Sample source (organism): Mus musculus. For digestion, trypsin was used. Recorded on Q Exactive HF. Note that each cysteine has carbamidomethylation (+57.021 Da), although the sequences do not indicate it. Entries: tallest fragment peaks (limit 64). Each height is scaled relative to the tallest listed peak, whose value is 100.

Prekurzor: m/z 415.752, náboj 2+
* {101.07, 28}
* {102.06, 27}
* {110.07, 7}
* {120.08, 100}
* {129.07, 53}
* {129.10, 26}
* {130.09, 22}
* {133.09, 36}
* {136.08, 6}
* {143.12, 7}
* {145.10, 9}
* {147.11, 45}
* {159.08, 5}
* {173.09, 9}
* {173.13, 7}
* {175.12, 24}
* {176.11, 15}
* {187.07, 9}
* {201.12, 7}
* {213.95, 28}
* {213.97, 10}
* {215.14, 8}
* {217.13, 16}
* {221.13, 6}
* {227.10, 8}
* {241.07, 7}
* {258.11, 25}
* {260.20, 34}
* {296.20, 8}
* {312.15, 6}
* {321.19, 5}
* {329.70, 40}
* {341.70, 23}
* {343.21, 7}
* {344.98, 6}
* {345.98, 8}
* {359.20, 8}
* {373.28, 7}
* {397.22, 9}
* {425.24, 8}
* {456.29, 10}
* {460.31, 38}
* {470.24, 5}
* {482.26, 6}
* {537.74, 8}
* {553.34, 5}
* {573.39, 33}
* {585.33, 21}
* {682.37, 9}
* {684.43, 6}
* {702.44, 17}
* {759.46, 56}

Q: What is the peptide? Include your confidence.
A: {"AGEISLLK": 0.99}

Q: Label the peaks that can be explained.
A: 101.07 (a2); 102.06 (imm(E)); 129.07 (b2); 129.10 (y1-18); 130.09 (y1-17); 147.11 (y1); 258.11 (b3); 260.20 (y2); 343.21 (y6-17(2+)); 373.28 (y3); 460.31 (y4); 573.39 (y5); 684.43 (y6-18); 702.44 (y6); 759.46 (y7)

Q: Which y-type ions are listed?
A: y1, y2, y3, y4, y5, y6 and y7.

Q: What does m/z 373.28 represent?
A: The peak at m/z 373.28 belongs to y3, i.e. the last 3 residues (LLK), charge 1+.

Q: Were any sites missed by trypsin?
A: Count: 0.